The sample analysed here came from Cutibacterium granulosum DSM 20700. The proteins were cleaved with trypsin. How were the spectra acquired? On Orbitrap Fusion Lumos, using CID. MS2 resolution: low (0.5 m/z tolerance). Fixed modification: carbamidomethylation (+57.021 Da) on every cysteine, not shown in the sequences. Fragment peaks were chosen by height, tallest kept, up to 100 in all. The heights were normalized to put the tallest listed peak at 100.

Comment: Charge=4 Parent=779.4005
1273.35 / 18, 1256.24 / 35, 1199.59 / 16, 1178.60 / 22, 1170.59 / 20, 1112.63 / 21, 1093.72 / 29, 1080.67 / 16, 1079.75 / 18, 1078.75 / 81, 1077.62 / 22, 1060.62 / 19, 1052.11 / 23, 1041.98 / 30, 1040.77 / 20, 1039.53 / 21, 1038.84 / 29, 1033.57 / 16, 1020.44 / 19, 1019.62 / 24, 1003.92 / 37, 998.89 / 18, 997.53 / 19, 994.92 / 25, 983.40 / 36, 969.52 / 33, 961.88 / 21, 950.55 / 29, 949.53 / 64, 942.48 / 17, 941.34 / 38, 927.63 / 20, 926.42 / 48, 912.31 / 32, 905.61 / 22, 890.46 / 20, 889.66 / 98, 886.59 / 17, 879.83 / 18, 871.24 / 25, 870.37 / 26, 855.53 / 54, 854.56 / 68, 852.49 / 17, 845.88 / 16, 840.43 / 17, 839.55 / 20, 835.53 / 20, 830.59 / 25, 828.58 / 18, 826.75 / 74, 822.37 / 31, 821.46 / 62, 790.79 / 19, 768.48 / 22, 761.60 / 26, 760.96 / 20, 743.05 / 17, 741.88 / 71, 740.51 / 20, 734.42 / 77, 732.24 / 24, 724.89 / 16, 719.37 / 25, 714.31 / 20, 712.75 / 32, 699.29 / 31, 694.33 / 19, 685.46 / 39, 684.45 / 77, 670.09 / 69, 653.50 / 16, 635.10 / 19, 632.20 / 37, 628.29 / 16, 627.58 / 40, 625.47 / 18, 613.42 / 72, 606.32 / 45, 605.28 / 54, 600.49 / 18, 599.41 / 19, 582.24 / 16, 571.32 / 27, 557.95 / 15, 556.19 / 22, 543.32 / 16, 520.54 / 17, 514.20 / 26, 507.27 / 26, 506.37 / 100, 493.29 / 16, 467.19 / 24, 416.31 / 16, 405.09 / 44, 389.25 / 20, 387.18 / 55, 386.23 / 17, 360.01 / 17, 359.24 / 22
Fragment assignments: 386.23: b4, 405.09: y3, 506.37: y4, 507.27: y4 M+1, 514.20: b5, 520.54: b10^2, 605.28: y5, 613.42: b12^2, 627.58: b6, 670.09: b13^2, 719.37: b14^2, 734.42: y6, 740.51: b7, 821.46: y7, 822.37: y7 M+1, 839.55: y15^2, 926.42: b9, 941.34: b18^2, 949.53: y8, 950.55: y8 M+1, 969.52: b19^2, 1038.84: y19^2, 1039.53: b10, 1078.75: y9, 1079.75: y9 M+1
Peptide: ADKAQILADLADIVNDITGVEQSEVTEEK (very high, 99%)
Modified residues: none | Elemental formula: C132H220N34O52 | Monoisotopic mass: 3113.5616 Da | Mass error: +3.6 ppm | Intensity explained: 35% | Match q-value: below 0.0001 | Protein: Acyl carrier protein (acpP, U1F344) | Species: Cutibacterium granulosum | Measured neutral mass: 3113.573 Da